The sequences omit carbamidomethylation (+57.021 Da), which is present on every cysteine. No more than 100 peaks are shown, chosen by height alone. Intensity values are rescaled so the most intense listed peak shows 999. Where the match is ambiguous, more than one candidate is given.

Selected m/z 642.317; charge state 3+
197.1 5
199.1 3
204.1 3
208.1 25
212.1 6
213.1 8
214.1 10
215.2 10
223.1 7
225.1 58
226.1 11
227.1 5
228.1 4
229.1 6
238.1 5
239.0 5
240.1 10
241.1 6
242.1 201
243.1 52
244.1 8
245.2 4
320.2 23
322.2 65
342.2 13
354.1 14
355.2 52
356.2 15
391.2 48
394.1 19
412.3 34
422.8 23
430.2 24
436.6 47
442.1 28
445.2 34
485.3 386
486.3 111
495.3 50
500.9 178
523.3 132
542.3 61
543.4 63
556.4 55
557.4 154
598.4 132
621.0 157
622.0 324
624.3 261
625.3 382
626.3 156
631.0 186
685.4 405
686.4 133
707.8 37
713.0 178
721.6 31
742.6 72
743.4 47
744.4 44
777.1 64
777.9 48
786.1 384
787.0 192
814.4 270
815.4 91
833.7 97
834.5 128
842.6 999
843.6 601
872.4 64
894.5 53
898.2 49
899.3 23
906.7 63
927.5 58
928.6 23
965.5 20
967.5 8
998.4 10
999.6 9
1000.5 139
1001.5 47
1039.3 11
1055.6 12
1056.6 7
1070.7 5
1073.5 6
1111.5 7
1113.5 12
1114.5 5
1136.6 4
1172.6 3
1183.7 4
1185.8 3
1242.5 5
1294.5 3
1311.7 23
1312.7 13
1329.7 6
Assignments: 322.2 -> y_2; 485.3 -> y_3; 598.4 -> y_4; 685.4 -> y_5; 814.4 -> y_6; 927.5 -> y_7; 786.1 -> y_12++; 842.6 -> y_13++; 906.7 -> y_14++; 242.1 -> b_2; 355.2 -> b_3; 556.4 -> b_9++; 621.0 -> b_10++; 777.1 -> y_12-H2O++; 833.7 -> y_13-H2O++; 225.1 -> b_2-NH3; 356.2 -> b_3 13C; 486.3 -> y_3 13C; 686.4 -> y_5 13C; 815.4 -> y_6 13C; 928.6 -> y_7 13C
Leading candidate: LQISDYQQLESIYFR, carrying a sodium ion in place of a proton (+21.982 Da) at an undetermined site - strong
Protein: SWI/SNF chromatin-remodeling complex subunit SWI1 (SWI1, P09547) | Position in protein: 469-483 | Taxon: Saccharomyces cerevisiae | Measured neutral mass: 1923.929 Da

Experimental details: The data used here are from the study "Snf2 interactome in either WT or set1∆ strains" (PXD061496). Sample from Saccharomyces cerevisiae. Conditions of this sample: material: Snf2-GFP affinity purification; extract: GFP nanobody pull-down, in-gel trypsin digest. Proteins were digested with trypsin. Note that the instrument was Orbitrap Fusion. MS2 resolution: low (0.5 m/z tolerance).